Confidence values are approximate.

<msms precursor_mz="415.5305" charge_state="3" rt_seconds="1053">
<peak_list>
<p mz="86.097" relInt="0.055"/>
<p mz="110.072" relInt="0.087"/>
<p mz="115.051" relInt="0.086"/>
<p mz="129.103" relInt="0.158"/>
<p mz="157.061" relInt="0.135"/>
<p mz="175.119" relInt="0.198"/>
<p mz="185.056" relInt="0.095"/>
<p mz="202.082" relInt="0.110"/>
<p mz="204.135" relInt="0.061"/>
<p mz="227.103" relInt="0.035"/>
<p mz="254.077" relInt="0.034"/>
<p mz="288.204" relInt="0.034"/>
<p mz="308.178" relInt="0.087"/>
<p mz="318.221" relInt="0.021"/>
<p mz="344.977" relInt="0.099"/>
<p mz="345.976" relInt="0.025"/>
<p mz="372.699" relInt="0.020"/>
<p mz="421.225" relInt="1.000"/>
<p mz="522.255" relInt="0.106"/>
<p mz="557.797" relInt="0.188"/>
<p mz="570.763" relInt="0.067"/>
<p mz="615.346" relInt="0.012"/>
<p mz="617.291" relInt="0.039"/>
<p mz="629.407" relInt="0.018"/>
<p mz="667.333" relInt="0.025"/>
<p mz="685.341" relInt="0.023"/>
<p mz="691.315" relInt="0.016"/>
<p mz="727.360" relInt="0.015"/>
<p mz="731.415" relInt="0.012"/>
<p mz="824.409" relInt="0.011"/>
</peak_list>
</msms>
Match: SNSDPEFHRR (0.99)
PTMs: none; Molecular formula: C51H77N19O18; Theoretical neutral mass: 1243.5694 Da; Precursor mass error: +0.2 ppm; Intensity explained: 65%; Backbone bonds with an ion: 5 of 9; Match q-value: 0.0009; Protein: BCLAF1 and THRAP3 family member 3 (Bclaf3, A2AG58); Protein positions: 528-537; Organism: Mus musculus; Residues the ladder does not order: S1-N2, S3-D4, F7-R9
Ion assignments: y(6) 2+ 421.225; y(1) 175.119; b(2) 202.082; y(8) 2+ 522.255; b(2)-NH3 185.056; immonium H 110.072; y(4) 2+ 308.178; y(9)-NH3 2+ 570.763; int. PE 227.103; int. PEFHR 667.333; y(5) 2+ 372.699; y(5)-NH3 727.360; y(4) 615.346; y(6)-NH3 824.409

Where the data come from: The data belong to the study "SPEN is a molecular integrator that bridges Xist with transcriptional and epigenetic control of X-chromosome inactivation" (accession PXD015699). Organism of origin: Mus musculus. Experimental condition: material: nuclear extract; extract: GFP-trap immunoprecipitate. Enzyme: trypsin. Instrument: Q Exactive HF-X (fragmentation by HCD).